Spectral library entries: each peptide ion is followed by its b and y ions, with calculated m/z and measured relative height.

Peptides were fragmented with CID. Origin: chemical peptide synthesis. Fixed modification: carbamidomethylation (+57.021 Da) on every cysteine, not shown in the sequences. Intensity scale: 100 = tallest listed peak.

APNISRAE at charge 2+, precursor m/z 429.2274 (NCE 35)
[710.3944, 4] (b7)
[689.3577, 32] (y6)
[639.3573, 4] (b6)
[575.3148, 17] (y5)
[483.2562, 2] (b5)
[462.2307, 58] (y4)
[396.2242, 18] (b4)
[393.7089, 100] (y7^2)
[375.1987, 5] (y3)
[355.7008, 3] (b7^2)
[345.1825, 7] (y6^2)
[320.1823, 1] (b6^2)
[283.1401, 5] (b3)
[219.0975, 2] (y2)
[169.0972, 7] (b2)
[148.0604, 2] (y1)

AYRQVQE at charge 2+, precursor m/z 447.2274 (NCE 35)
[746.3944, 65] (b6)
[659.3471, 14] (y5)
[618.3358, 100] (b5)
[519.2674, 7] (b4)
[503.2460, 4] (y4)
[411.7089, 1] (y6^2)
[391.2088, 9] (b3)
[375.1874, 6] (y3)
[373.7008, 76] (b6^2)
[309.6715, 8] (b5^2)
[276.1190, 25] (y2)
[260.1373, 2] (b4^2)
[235.1077, 6] (b2)
[148.0604, 22] (y1)

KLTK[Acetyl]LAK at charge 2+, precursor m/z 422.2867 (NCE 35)
[715.4713, 100] (y6)
[697.4607, 80] (b6)
[626.4236, 11] (b5)
[602.3872, 64] (y5)
[513.3395, 12] (b4)
[501.3395, 7] (y4)
[358.2393, 6] (y6^2)
[349.2340, 4] (b6^2)
[343.2340, 3] (b3)
[331.2340, 7] (y3)
[301.6972, 3] (y5^2)
[257.1734, 3] (b4^2)
[251.1734, 2] (y4^2)
[242.1863, 16] (b2)
[218.1499, 10] (y2)
[147.1128, 27] (y1)

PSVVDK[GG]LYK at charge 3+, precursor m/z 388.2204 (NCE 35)
[879.4935, 2] (y6)
[853.4778, 4] (b7)
[780.4250, 3] (y5)
[740.3937, 5] (b6)
[665.3981, 3] (y4)
[533.3006, 10] (y8^2)
[508.7742, 6] (b8^2)
[498.2558, 38] (b5)
[489.7846, 8] (y7^2)
[440.2504, 5] (y6^2)
[427.2425, 11] (b7^2)
[423.2602, 35] (y3)
[370.7005, 38] (b6^2)
[333.2027, 39] (y4^2)
[310.1761, 100] (y2)
[284.1605, 22] (b3)
[212.1337, 1] (y3^2)
[185.0921, 7] (b2)
[147.1128, 28] (y1)

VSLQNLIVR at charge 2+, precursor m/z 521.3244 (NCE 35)
[942.5731, 15] (y8)
[867.5298, 21] (b8)
[855.5411, 42] (y7)
[768.4614, 12] (b7)
[742.4570, 56] (y6)
[655.3774, 40] (b6)
[614.3984, 69] (y5)
[542.2933, 13] (b5)
[500.3555, 81] (y4)
[471.7902, 31] (y8^2)
[428.2504, 100] (b4)
[387.2714, 71] (y3)
[371.7321, 13] (y6^2)
[307.7029, 4] (y5^2)
[300.1918, 10] (b3)
[274.1874, 42] (y2)
[250.6814, 6] (y4^2)
[187.1077, 13] (b2)
[175.1190, 44] (y1)